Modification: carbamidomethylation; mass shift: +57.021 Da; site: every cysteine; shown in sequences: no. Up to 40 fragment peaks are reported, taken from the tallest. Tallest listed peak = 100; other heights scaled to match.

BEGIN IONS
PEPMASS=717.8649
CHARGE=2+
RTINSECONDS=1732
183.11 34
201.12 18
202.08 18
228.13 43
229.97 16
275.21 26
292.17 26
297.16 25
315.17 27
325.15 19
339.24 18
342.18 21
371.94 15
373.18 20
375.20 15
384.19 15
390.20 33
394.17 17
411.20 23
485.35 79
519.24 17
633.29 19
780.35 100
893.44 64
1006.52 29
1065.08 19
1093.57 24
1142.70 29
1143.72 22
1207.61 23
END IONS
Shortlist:
- INNSLIFNENEK, probability 0.99
Modifications: none
Chemical formula: C62H99N17O22
Precursor mass error: +0.1 ppm
Matched intensity: 65%
Bond coverage: 8 of 11
Measured neutral mass: 1433.715 Da
Stretches of unproven order: I1-N2, N10-K12
Peak annotations: 183.11: internal SL-H2O; 201.12: internal SL; 202.08: internal NS; 228.13: b(2); 297.16: internal NSL-H2O; 315.17: internal NSL; 325.15: b(3)-NH3; 342.18: b(3); 373.18: y(3)-NH3; 390.20: y(3); 411.20: b(4)-H2O; 519.24: y(4); 633.29: y(5); 780.35: y(6); 893.44: y(7); 1006.52: y(8); 1093.57: y(9); 1207.61: y(10)

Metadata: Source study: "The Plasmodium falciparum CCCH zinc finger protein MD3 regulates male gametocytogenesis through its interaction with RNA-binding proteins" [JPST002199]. Recorded for this sample: organism: Plasmodium falciparum. The sample was digested using trypsin. Fragmentation by HCD.